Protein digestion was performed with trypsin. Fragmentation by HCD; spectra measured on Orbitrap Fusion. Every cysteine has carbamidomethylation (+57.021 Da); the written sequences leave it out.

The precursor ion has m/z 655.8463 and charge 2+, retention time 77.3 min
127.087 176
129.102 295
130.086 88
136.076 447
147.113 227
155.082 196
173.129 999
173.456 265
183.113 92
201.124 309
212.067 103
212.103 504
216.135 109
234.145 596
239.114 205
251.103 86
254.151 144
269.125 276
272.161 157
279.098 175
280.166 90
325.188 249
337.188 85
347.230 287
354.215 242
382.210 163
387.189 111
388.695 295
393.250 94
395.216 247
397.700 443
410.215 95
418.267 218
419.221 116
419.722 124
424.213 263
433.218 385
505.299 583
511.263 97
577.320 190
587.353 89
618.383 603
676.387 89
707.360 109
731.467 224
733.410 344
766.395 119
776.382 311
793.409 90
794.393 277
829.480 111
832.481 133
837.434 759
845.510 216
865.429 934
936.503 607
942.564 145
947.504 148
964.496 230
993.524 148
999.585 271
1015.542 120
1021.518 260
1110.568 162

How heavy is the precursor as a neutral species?
Subtract 1.00728 from the m/z and multiply the result by 2: 1309.678 Da.

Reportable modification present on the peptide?
Modifications to report: none.

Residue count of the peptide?
12 residues long.

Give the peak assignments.
147.113: y(1) +K | 234.145: y(2) +S | 347.230: y(3) +I | 577.320: y(5) +TE | 676.387: y(6) +V | 733.410: y(7) +G | 832.481: y(8) +V | 947.504: y(9) +D | 1110.568: y(10) +Y | 201.124: b(2) +SI | 129.102: y(1)-H2O | 130.086: y(1)-NH3 | 216.135: y(2)-H2O | 183.113: b(2)-H2O | 173.129: a(2) | 387.189: GVTE internal | 136.076: immonium Y

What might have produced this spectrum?
1) SIYDVGVTEISK (prob. 99%)
Probably mixed in: THRPTGGSAVGPNIISALSK, charge 3, m/z 655.03; its peaks: 239.114: b(2) | 395.216: b(3) | 418.267: y(4) | 505.299: y(5) | 618.383: y(6) | 707.360: b(7) | 731.467: y(7) | 794.393: b(8) | 845.510: y(8) | 865.429: b(9) | 942.564: y(9) | 964.496: b(10) | 999.585: y(10) | 1021.518: b(11)